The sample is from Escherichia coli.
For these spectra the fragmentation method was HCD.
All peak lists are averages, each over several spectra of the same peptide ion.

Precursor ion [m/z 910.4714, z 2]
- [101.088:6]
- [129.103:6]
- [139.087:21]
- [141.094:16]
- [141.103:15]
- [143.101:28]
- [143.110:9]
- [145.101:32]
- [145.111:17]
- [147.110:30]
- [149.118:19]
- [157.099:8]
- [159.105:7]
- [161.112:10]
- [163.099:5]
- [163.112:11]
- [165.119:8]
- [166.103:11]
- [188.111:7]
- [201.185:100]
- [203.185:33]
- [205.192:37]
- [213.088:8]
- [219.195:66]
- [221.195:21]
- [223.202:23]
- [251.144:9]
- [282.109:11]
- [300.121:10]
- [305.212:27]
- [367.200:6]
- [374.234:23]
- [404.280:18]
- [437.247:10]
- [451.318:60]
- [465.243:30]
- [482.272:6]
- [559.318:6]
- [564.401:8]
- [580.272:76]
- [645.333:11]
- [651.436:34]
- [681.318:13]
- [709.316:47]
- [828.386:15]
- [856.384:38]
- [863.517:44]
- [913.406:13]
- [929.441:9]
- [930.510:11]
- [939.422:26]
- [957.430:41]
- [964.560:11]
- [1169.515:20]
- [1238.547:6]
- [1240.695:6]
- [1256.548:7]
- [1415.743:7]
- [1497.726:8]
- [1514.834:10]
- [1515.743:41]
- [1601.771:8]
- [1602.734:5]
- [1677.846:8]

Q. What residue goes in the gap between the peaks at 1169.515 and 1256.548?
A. The distance between the peaks is 87.033, which fits the residue mass of serine (S), 87.032.

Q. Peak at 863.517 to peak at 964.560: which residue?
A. The difference is 101.043, which corresponds to threonine (T), residue mass 101.048.

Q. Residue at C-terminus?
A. The residue is lysine (K).

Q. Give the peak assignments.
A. 580.272 b(2) | 451.318 y(1) | 709.316 b(3) | 863.517 y(5) | 957.430 b(5) | 856.384 b(4) | 651.436 y(3) | 465.243 b(1) | 305.212 cleaved tag | 939.422 b(5)-H2O | 1169.515 b(7) | 828.386 a(4) | 681.318 a(3) | 282.109 internal PDS-H2O | 964.560 y(6) | 437.247 a(1) | 300.121 internal PDS | 929.441 a(5) | 564.401 y(2) | 1256.548 b(8) | 1240.695 y(8) | 1238.547 b(8)-H2O

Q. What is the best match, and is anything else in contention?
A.
#1 [iTRAQ8plex]-C[Carbamidomethyl]DEFTPDSLK[iTRAQ8plex] (near certain, 99%)

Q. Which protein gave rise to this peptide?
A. Uncharacterized Nudix hydrolase YfcD (yfcD, P65556), residues 150 to 159.

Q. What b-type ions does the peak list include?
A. b1, b2, b3, b4, b5, b7 and b8.